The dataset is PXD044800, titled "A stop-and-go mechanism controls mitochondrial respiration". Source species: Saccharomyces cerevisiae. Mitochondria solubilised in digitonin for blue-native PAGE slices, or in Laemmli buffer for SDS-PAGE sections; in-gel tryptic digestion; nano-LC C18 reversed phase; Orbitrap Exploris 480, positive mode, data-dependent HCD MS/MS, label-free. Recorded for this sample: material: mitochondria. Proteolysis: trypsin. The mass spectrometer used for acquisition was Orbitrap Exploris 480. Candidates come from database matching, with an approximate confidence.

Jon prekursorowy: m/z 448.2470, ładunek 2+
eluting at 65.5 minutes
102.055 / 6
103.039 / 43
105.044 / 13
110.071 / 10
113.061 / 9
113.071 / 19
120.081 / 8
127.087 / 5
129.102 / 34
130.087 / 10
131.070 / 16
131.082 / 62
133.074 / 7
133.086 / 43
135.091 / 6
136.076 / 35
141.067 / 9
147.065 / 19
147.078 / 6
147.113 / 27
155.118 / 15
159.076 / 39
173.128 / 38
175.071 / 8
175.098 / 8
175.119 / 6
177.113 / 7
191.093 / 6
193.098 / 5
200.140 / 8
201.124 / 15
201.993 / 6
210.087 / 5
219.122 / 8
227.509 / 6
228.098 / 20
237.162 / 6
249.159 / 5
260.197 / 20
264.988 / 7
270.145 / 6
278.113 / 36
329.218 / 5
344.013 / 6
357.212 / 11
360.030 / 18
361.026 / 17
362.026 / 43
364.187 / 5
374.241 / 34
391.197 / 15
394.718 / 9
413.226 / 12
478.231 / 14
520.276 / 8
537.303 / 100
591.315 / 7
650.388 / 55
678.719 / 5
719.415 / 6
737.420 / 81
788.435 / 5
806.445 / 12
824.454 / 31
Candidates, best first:
1) ASSLYNLK: 0.99
PTMs: none; Chemical formula: C40H66N10O13; Intensity explained: 63%; Backbone bonds with an ion: 7 of 7; From protein: Small ribosomal subunit protein mS43 (MRP1, P10662); Taxon: Saccharomyces cerevisiae; Specificity: one end was not made by the enzyme; Stretches of unproven order: none
Fragment annotation:
y1 147.113
y2 260.197
y3 374.241
y4 537.303
y5 650.388
y6 737.420
y7 824.454
b2 159.076
y1-H2O 129.102
y1-NH3 130.087
y3-NH3 357.212
y4-NH3 520.276
y6-H2O 719.415
y7-H2O 806.445
b2-H2O 141.067
b3-H2O 228.098
a2 131.082
int. SS-CO 147.078
int. SL-CO 173.128
int. SS 175.071
int. SL 201.124
int. YN 278.113
int. SLY 364.187
int. LYN 391.197
int. SLYN 478.231
Imm-Y 136.076